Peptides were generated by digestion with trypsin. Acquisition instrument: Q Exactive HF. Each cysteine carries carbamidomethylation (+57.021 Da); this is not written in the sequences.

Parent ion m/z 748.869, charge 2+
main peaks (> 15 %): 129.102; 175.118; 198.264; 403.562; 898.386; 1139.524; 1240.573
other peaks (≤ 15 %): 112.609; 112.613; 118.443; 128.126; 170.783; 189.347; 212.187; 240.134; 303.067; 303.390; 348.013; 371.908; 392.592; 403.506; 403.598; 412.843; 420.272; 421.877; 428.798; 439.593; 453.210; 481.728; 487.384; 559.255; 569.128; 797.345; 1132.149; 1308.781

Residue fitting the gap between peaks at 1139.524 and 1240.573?
Gap 101.049: threonine (T), residue mass 101.048.

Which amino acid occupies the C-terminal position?
Residue: arginine (R).

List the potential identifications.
{"KQTLQTNTEYDR": "confident"}

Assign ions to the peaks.
y1 175.118, b2-NH3 240.134, y3 453.210, y6 797.345, y7 898.386, y9 1139.524, y10 1240.573